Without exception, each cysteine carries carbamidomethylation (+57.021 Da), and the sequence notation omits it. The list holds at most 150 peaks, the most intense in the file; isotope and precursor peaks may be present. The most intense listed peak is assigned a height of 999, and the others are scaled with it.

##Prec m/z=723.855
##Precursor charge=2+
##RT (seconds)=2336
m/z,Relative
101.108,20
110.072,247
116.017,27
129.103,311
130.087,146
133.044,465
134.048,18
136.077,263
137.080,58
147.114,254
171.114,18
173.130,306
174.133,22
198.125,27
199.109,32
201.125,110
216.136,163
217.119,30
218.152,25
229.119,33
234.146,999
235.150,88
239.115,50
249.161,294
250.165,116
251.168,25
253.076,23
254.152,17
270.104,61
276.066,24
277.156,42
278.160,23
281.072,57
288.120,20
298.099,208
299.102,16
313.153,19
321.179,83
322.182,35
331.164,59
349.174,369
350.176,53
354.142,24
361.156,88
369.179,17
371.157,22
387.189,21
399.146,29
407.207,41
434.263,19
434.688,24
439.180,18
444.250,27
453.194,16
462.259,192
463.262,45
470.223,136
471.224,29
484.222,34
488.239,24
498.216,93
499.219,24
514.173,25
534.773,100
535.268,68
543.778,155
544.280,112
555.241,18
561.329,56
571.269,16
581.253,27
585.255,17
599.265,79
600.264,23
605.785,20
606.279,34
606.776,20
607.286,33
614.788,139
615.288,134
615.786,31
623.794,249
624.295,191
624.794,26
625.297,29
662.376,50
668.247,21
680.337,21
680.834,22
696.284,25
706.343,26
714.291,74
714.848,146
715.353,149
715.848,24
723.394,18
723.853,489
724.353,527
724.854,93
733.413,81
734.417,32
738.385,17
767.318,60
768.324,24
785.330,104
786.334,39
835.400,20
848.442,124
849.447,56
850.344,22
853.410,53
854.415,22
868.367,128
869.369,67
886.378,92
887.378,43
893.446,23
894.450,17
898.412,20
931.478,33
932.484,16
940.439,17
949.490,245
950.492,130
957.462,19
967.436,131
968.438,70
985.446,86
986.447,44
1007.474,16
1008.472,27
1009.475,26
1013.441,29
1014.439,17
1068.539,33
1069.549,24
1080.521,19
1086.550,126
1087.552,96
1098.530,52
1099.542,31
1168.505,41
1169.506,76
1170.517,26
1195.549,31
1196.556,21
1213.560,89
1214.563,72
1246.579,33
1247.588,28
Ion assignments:
m/z 147.11: y1+
m/z 234.15: y2+
m/z 349.17: y3+
m/z 462.26: y4+
m/z 561.33: y5+
m/z 662.38: y6+
m/z 733.41: y7+
m/z 848.44: y8+
m/z 949.49: y9+
m/z 1086.55: y10+
m/z 543.78: y10++
m/z 1246.58: y11+
m/z 623.79: y11++
m/z 680.34: y12++
m/z 201.13: b2+
m/z 361.16: b3+
m/z 498.22: b4+
m/z 599.27: b5+
m/z 714.29: b6+
m/z 785.33: b7+
m/z 886.38: b8+
m/z 985.45: b9+
m/z 1098.53: b10+
m/z 1213.56: b11+
m/z 129.10: y1-H2O+
m/z 130.09: y1-NH3+
m/z 216.14: y2-H2O+
m/z 217.12: y2-NH3+
m/z 331.16: y3-H2O+
m/z 444.25: y4-H2O+
m/z 931.48: y9-H2O+
m/z 1068.54: y10-H2O+
m/z 534.77: y10-H2O++
m/z 535.27: y10-NH3++
m/z 614.79: y11-H2O++
m/z 581.25: b5-H2O+
m/z 696.28: b6-H2O+
m/z 767.32: b7-H2O+
m/z 868.37: b8-H2O+
m/z 434.69: b8-H2O++
m/z 967.44: b9-H2O+
m/z 484.22: b9-H2O++
m/z 1080.52: b10-H2O+
m/z 1195.55: b11-H2O+
m/z 173.13: a2+
m/z 470.22: a4+
m/z 571.27: a5+
m/z 714.85: prec-H2O++
m/z 723.85: prec++
m/z 229.12: int ID
m/z 239.12: int HT
m/z 270.10: int CH-CO
m/z 288.12: int TDA
m/z 298.10: int CH
m/z 354.14: int HTD
m/z 387.19: int DATV
m/z 399.15: int CHT
m/z 514.17: int CHTD
m/z 101.11: Imm-K
m/z 110.07: Imm-H
m/z 133.04: Imm-C(cam)
m/z 134.05: Imm-C(cam) M+1
m/z 174.13: a2+ M+1
m/z 235.15: y2+ M+1
m/z 299.10: int CH M+1
m/z 350.18: y3+ M+1
m/z 463.26: y4+ M+1
m/z 471.22: a4+ M+1
m/z 499.22: b4+ M+1
m/z 544.28: y10++ M+1
m/z 600.26: b5+ M+1
m/z 615.29: y11-H2O++ M+1
m/z 615.79: y11-H2O++ M+2
m/z 624.30: y11++ M+1
m/z 624.79: y11++ M+2
m/z 625.30: y11++ M+3
m/z 680.83: y12++ M+1
m/z 715.35: prec-H2O++ M+1
m/z 715.85: prec-H2O++ M+2
m/z 724.35: prec++ M+1
m/z 724.85: prec++ M+2
m/z 734.42: y7+ M+1
m/z 768.32: b7-H2O+ M+1
m/z 786.33: b7+ M+1
m/z 849.45: y8+ M+1
m/z 869.37: b8-H2O+ M+1
m/z 887.38: b8+ M+1
m/z 932.48: y9-H2O+ M+1
m/z 950.49: y9+ M+1
m/z 968.44: b9-H2O+ M+1
m/z 986.45: b9+ M+1
m/z 1069.55: y10-H2O+ M+1
m/z 1087.55: y10+ M+1
m/z 1099.54: b10+ M+1
m/z 1196.56: b11-H2O+ M+1
m/z 1214.56: b11+ M+1
m/z 1247.59: y11+ M+1
Possible identities:
  SLCHTDATVIDSK | secure
Bonds covered: 12 of 12
From protein: All-trans-retinol dehydrogenase [NAD(+)] ADH4 (ADH4, P08319)
Residues: 45-57
Observed mass: 1445.695 Da

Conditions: The analysed material came from Homo sapiens. Conditions of this sample: method: Q Exactive, LC-MS/MS. The peptide ions were fragmented by HCD.